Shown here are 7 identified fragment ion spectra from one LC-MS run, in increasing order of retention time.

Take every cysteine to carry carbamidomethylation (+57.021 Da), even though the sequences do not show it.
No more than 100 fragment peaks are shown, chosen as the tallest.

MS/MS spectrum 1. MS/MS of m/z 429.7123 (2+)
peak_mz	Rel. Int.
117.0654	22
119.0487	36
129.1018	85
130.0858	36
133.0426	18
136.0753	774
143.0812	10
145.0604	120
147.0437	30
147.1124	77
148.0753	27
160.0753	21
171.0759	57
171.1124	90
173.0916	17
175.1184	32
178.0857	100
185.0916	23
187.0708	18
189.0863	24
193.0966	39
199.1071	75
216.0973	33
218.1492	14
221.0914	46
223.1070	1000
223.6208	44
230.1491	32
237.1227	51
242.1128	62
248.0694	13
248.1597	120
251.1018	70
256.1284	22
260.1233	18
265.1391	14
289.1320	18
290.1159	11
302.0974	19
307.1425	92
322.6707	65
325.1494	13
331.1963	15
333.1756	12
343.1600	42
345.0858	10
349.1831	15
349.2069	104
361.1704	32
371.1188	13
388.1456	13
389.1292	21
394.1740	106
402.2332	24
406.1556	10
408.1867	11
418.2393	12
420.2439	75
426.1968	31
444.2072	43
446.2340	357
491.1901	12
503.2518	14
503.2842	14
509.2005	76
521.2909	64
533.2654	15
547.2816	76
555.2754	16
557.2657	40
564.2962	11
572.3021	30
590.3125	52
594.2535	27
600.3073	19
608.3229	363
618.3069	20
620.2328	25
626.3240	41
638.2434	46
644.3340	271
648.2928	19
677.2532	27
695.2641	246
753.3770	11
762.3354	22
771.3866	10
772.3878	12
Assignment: SYSTATTK (prob. 0.99)
Annotation:
y1 +K: 147.1124
y2 +T: 248.1597
y3 +T: 349.2069
y4 +A: 420.2439
y5 +T: 521.2909
y6 +S: 608.3229
y7 +Y: 771.3866
b2 +SY: 251.1018
y1-H2O: 129.1018
y1-NH3: 130.0858
y2-H2O: 230.1491
y3-H2O: 331.1963
y4-H2O: 402.2332
y5-H2O: 503.2842
y6-H2O: 590.3125
y7-H2O: 753.3770
a2: 223.1070
internal ST-H2O: 171.0759
internal TA: 173.0916
internal ST: 189.0863
internal STA-H2O: 242.1128
internal STA: 260.1233
internal STAT: 361.1704
Y immonium: 136.0753

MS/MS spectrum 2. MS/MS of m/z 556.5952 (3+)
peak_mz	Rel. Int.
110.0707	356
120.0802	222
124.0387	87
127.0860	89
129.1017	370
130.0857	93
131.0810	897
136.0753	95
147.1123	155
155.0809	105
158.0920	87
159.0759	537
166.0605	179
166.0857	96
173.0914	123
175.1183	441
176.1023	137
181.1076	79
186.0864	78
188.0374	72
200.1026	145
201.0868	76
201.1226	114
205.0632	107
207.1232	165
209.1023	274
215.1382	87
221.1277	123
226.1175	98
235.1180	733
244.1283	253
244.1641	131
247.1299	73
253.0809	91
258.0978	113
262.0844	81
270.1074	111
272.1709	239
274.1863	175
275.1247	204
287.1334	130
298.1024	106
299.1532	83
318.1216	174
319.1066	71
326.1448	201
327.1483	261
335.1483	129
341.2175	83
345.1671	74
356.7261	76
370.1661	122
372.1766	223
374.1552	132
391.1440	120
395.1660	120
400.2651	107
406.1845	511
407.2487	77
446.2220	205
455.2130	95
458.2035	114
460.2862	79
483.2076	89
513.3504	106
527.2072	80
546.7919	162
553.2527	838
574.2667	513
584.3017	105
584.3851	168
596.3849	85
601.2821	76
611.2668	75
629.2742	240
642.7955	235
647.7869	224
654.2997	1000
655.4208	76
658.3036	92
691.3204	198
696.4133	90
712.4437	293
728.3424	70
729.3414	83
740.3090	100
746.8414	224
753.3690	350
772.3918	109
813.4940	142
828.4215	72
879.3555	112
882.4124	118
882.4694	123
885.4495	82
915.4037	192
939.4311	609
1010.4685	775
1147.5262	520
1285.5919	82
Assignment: SAQPHHAGEVTFACR (prob. 0.99)
Annotation:
y1 +R: 175.1183
y2 +C: 335.1483
y3 +A: 406.1845
y4 +F: 553.2527
y5 +T: 654.2997
y6 +V: 753.3690
y7 +E: 882.4124
y8 +G: 939.4311
y9 +A: 1010.4685
y10 +H: 1147.5262
y10++: 574.2667
y11++ +H: 642.7955
y12++ +P: 691.3204
b2 +SA: 159.0759
b3 +Q: 287.1334
b6 +PHH: 658.3036
b7 +A: 729.3414
b9 +GE: 915.4037
b9++: 458.2035
y1-NH3: 158.0920
y2-NH3: 318.1216
y13-NH3++: 746.8414
b3-NH3: 270.1074
a2: 131.0810
internal HA-CO: 181.1076
internal AQ: 200.1026
internal VT: 201.1226
internal PH-CO: 207.1232
internal HA: 209.1023
internal QP: 226.1175
internal PH: 235.1180
internal HH-CO: 247.1299
internal HH: 275.1247
internal PHH: 372.1766
internal HAGE: 395.1660
internal PHHAGE: 629.2742
H immonium: 110.0707
F immonium: 120.0802

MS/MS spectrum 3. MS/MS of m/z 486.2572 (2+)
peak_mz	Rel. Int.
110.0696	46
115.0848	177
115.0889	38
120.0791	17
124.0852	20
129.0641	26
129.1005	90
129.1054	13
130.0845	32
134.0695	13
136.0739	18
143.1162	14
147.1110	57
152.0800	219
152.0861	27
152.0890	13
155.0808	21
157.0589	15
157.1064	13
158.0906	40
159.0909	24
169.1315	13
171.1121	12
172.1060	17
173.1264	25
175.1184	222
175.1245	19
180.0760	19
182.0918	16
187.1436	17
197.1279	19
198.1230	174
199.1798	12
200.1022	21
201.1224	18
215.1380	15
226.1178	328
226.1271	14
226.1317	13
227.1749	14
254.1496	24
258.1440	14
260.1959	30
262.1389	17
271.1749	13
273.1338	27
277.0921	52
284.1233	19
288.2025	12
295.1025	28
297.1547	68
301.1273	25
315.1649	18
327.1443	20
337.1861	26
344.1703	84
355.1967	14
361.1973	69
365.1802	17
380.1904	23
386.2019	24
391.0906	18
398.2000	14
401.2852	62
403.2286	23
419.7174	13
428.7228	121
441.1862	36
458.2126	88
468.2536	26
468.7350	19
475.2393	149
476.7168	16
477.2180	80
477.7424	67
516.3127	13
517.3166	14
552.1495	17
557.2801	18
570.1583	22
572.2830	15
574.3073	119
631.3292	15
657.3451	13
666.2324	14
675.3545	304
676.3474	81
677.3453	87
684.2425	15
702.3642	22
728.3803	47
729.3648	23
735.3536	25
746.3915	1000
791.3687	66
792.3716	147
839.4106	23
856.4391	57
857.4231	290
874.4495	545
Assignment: PQATVNWR (prob. 0.99)
Annotation:
y1 +R: 175.1184
y2 +W: 361.1973
y3 +N: 475.2393
y4 +V: 574.3073
y5 +T: 675.3545
y6 +A: 746.3915
y7 +Q: 874.4495
b2 +PQ: 226.1178
b3 +A: 297.1547
b4 +T: 398.2000
y1-H2O: 157.1064
y1-NH3: 158.0906
y2-NH3: 344.1703
y3-NH3: 458.2126
y4-NH3: 557.2801
y5-H2O: 657.3451
y6-H2O: 728.3803
y6-NH3: 729.3648
y7-H2O: 856.4391
y7-NH3: 857.4231
y7-H2O++: 428.7228
b4-H2O: 380.1904
a2: 198.1230
precursor-NH3++: 477.7424
internal QA-CO: 172.1060
internal TV-CO: 173.1264
internal QA: 200.1022
internal TV: 201.1224
internal NW-CO: 273.1338
internal NW: 301.1273
internal TVN: 315.1649
internal ATVN: 386.2019
W immonium: 159.0909

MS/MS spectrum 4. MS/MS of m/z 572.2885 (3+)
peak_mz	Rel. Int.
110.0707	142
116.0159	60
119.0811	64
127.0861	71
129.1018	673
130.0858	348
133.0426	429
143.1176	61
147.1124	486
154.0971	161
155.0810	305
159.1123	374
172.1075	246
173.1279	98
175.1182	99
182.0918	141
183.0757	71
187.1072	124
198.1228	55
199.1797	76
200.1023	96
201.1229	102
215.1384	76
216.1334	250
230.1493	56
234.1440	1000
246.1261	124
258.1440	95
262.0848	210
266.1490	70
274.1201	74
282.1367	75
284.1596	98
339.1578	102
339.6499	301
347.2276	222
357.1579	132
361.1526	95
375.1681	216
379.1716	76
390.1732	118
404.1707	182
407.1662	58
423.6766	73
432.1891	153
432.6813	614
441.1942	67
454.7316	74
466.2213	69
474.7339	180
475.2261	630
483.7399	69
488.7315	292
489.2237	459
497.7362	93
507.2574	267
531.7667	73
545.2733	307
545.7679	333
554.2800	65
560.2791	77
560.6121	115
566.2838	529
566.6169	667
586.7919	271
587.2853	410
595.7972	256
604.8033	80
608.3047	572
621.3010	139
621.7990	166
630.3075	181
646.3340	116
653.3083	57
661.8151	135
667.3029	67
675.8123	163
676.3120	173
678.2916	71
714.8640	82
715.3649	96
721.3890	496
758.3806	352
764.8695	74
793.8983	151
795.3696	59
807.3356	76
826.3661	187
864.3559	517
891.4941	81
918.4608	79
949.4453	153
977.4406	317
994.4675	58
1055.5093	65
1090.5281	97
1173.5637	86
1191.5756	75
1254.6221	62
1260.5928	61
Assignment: QASHRDEGILTCISK (prob. 0.99)
Annotation:
y1 +K: 147.1124
y2 +S: 234.1440
y3 +I: 347.2276
y4 +C: 507.2574
y5 +T: 608.3047
y6 +L: 721.3890
y8 +GI: 891.4941
y11++ +RDE: 646.3340
y12++ +H: 714.8640
y13++ +S: 758.3806
y14++ +A: 793.8983
b2 +QA: 200.1023
b8++: 441.1942
b9 +I: 994.4675
b9++: 497.7362
b10++ +L: 554.2800
b11++ +T: 604.8033
y1-H2O: 129.1018
y1-NH3: 130.0858
y2-H2O: 216.1334
b2-H2O: 182.0918
b2-NH3: 183.0757
b4-NH3: 407.1662
b5-NH3++: 282.1367
b6-NH3: 678.2916
b6-H2O++: 339.1578
b6-NH3++: 339.6499
b7-NH3: 807.3356
b7-NH3++: 404.1707
b8-NH3: 864.3559
b8-H2O++: 432.1891
b8-NH3++: 432.6813
b9-NH3: 977.4406
b9-H2O++: 488.7315
b9-NH3++: 489.2237
b10-NH3: 1090.5281
b10-H2O++: 545.2733
b10-NH3++: 545.7679
b11-NH3: 1191.5756
b11-H2O++: 595.7972
b12-H2O++: 675.8123
a2: 172.1075
precursor-H2O+++: 566.2838
precursor-NH3+++: 566.6169
internal IS-CO: 173.1279
internal IS: 201.1229
internal LT: 215.1384
internal CI-CO: 246.1261
internal TC: 262.0848
internal CI: 274.1201
internal LTC-H2O: 357.1579
internal CIS: 361.1526
internal LTC: 375.1681
H immonium: 110.0707
C(cam) immonium: 133.0426
b12-H2O++ M+1: 676.3120
y12++ M+1: 715.3649

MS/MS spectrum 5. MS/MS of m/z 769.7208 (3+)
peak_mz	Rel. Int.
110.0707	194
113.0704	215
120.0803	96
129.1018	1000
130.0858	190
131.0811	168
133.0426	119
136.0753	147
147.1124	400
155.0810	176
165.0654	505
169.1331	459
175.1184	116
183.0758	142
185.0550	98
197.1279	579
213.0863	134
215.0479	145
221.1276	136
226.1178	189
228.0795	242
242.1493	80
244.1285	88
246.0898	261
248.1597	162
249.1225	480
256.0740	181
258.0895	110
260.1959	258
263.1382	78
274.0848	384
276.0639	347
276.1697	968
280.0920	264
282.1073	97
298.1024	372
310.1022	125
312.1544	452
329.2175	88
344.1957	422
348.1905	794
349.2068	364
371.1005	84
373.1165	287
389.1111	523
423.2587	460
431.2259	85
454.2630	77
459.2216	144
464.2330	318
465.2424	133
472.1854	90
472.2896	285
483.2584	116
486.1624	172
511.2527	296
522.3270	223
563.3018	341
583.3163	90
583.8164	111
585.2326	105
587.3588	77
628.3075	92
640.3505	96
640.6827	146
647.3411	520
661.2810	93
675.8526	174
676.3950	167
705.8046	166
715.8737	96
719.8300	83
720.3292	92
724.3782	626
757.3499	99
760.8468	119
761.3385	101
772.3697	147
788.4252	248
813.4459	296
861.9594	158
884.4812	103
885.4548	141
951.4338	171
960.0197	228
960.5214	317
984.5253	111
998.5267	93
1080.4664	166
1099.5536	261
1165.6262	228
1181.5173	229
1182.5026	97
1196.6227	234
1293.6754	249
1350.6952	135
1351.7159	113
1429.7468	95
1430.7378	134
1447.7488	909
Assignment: [+42.0106]-ACDPVFKPGPPTNAHIVDTTK (prob. 0.99)
Annotation:
y1 +K: 147.1124
y2 +T: 248.1597
y3 +T: 349.2068
y4 +D: 464.2330
y5 +V: 563.3018
y7 +HI: 813.4459
y8 +A: 884.4812
y9 +N: 998.5267
y11 +PT: 1196.6227
y12 +P: 1293.6754
y12++: 647.3411
y13 +G: 1350.6952
y13++: 675.8526
y14 +P: 1447.7488
y14++: 724.3782
y15++ +K: 788.4252
y16++ +F: 861.9594
y18++ +PV: 960.0197
y18+++: 640.3505
b2 +[+42.0106]-AC: 274.0848
b3 +D: 389.1111
b4 +P: 486.1624
b5 +V: 585.2326
y1-H2O: 129.1018
y1-NH3: 130.0858
y14-H2O: 1429.7468
b2-H2O: 256.0740
b3-H2O: 371.1005
a2: 246.0898
internal DPV: 312.1544
internal PVF: 344.1957
internal CDP: 373.1165
internal DPVF: 459.2216
internal HIVD: 465.2424
internal CDPV: 472.1854
internal PVFK: 472.2896
H immonium: 110.0707
F immonium: 120.0803
C(cam) immonium: 133.0426
y18+++ M+1: 640.6827
y18++ M+1: 960.5214
y14-H2O M+1: 1430.7378

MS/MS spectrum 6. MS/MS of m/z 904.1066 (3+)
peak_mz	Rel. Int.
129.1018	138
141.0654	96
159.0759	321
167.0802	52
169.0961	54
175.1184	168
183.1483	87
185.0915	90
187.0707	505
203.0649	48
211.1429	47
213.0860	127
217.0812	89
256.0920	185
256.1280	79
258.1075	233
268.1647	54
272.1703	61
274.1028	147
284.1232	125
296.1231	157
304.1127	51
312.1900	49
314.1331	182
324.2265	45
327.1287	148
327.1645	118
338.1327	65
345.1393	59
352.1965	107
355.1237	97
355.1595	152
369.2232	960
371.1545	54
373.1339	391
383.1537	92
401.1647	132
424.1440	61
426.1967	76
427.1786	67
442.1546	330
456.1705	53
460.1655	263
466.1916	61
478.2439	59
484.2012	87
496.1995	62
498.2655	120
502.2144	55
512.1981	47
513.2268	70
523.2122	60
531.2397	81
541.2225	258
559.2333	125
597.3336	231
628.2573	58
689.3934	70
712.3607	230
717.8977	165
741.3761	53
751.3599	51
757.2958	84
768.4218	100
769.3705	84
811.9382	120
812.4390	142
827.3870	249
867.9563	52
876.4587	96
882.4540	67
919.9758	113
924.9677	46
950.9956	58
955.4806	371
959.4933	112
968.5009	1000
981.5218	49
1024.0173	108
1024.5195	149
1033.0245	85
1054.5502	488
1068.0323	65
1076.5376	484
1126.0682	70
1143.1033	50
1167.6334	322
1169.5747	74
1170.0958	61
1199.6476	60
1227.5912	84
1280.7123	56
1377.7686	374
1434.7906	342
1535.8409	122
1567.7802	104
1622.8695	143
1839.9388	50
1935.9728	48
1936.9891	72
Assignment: N[+0.9840]AADSVSEPSESTGPIIVKDDVEPPR (prob. 0.99)
Annotation:
y1 +R: 175.1184
y2 +P: 272.1703
y3 +P: 369.2232
y4 +E: 498.2655
y5 +V: 597.3336
y6 +D: 712.3607
y7 +D: 827.3870
y8 +K: 955.4806
y8++: 478.2439
y9 +V: 1054.5502
y10 +I: 1167.6334
y11 +I: 1280.7123
y12 +P: 1377.7686
y12++: 689.3934
y13 +G: 1434.7906
y13++: 717.8977
y14 +T: 1535.8409
y14++: 768.4218
y15 +S: 1622.8695
y15++: 811.9382
y16++ +E: 876.4587
y17++ +S: 919.9758
y18++ +P: 968.5009
y19++ +E: 1033.0245
y20++ +S: 1076.5376
y21++ +V: 1126.0682
b2 +N[+0.9840]A: 187.0707
b3 +A: 258.1075
b4 +D: 373.1339
b5 +S: 460.1655
b6 +V: 559.2333
y3-NH3: 352.1965
y18-H2O++: 959.4933
y19-H2O++: 1024.0173
y20-NH3++: 1068.0323
b4-H2O: 355.1237
b5-H2O: 442.1546
b6-H2O: 541.2225
b7-H2O: 628.2573
b8-H2O: 757.2958
a2: 159.0759
a4: 345.1393
a6: 531.2397
internal PS-H2O: 167.0802
internal PI-CO: 183.1483
internal PS: 185.0915
internal DS: 203.0649
internal PI: 211.1429
internal SE: 217.0812
internal ADS-H2O: 256.0920
internal TGP: 256.1280
internal GPI: 268.1647
internal ADS: 274.1028
internal SEP-H2O: 296.1231
internal SES: 304.1127
internal SEP: 314.1331
internal PII: 324.2265
internal SEPS: 401.1647
internal PSEST: 502.2144
y15++ M+1: 812.4390
y19-H2O++ M+1: 1024.5195

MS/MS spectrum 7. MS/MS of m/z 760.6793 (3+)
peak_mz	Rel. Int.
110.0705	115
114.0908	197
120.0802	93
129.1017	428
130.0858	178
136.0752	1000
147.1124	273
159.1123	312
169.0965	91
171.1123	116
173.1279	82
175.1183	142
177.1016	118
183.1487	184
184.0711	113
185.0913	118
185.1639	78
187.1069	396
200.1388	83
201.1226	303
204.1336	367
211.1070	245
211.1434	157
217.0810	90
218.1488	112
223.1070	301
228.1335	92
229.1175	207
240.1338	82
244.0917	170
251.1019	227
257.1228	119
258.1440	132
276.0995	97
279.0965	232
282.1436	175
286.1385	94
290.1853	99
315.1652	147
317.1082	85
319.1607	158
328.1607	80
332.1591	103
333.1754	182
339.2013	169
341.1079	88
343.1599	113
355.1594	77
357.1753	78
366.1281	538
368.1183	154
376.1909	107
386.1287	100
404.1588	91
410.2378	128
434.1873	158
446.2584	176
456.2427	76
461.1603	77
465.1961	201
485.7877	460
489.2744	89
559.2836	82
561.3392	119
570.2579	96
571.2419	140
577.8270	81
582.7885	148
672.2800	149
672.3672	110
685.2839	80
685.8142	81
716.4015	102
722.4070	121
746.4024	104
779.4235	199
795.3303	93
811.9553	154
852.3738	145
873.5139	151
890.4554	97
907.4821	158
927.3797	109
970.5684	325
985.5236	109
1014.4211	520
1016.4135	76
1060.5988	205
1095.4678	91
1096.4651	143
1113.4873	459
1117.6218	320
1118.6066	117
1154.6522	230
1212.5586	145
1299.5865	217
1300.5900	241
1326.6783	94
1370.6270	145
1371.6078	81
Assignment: VSYDLGSGMASVVSNQNHN[+0.9840]DGK (prob. 0.95)
Annotation:
y1 +K: 147.1124
y2 +G: 204.1336
y3 +D: 319.1607
y4 +N[+0.9840]: 434.1873
y5 +H: 571.2419
y6 +N: 685.2839
y8 +NQ: 927.3797
y9 +S: 1014.4211
y10 +V: 1113.4873
y11 +V: 1212.5586
y12 +S: 1299.5865
y13 +A: 1370.6270
y13++: 685.8142
b2 +VS: 187.1069
b4 +YD: 465.1961
y1-H2O: 129.1017
y1-NH3: 130.0858
y7-H2O: 795.3303
y10-H2O: 1095.4678
y10-NH3: 1096.4651
b2-H2O: 169.0965
b3-H2O: 332.1591
a2: 159.1123
internal LGS-H2O: 240.1338
internal LGS: 258.1440
internal SGM: 276.0995
internal DLG: 286.1385
internal LGSG: 315.1652
internal SYD: 366.1281
internal HN[+0.9840]D: 368.1183
H immonium: 110.0705
Y immonium: 136.0752
y12 M+1: 1300.5900

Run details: Sample origin: Homo sapiens. Proteins were proteolysed with trypsin. Tandem mass spectra were obtained by HCD.